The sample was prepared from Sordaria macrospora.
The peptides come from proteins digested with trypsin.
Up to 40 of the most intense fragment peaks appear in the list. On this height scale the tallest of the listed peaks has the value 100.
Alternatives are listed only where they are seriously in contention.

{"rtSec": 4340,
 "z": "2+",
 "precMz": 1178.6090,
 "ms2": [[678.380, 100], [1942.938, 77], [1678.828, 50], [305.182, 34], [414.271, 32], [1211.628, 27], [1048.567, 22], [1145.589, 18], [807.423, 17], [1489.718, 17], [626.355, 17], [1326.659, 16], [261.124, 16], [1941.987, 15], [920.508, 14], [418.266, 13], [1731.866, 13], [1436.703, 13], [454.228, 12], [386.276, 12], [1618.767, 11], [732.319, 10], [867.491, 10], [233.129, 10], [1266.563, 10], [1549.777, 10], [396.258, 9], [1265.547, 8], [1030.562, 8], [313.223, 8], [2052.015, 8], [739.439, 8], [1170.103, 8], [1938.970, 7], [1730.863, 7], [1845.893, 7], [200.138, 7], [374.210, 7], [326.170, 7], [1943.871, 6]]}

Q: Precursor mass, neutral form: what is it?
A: The neutral mass is 2355.203 Da, from (m/z − 1.00728) × 2.

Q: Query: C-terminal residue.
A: Residue: lysine (K).

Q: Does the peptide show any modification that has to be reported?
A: The answer is no.

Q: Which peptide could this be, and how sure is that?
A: KATLPDLQYDYGALEPYISAK
Confidence in the match: 0.99
Not ruled out: -

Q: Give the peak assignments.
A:
* 200.138 = b2
* 233.129 = int(PY-CO)
* 261.124 = int(PY)
* 305.182 = y3
* 326.170 = int(LPD)
* 374.210 = int(PYI)
* 386.276 = a4
* 396.258 = b4-H2O
* 414.271 = b4
* 418.266 = y4
* 454.228 = int(PDLQ)
* 626.355 = b6
* 678.380 = y6
* 732.319 = int(PDLQYD)
* 739.439 = b7
* 807.423 = y7
* 867.491 = b8
* 920.508 = y8
* 1030.562 = b9
* 1048.567 = y10
* 1145.589 = b10
* 1170.103 = parent-NH3²⁺
* 1211.628 = y11
* 1326.659 = y12
* 1436.703 = b13
* 1489.718 = y13
* 1549.777 = b14
* 1678.828 = b15
* 1730.863 = y15
* 1731.866 = y15 iso1
* 1845.893 = y16
* 1942.938 = y17
* 2052.015 = b18

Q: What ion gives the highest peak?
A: m/z 678.380 is assigned as y6, that is, the last 6 residues (PYISAK), charge 1+.

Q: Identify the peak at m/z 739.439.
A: You are looking at b7 at m/z 739.439, which corresponds to the first 7 residues (KATLPDL), charge 1+.

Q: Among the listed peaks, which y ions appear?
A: y3, y4, y6, y7, y8, y10, y11, y12, y13, y15, y16 and y17.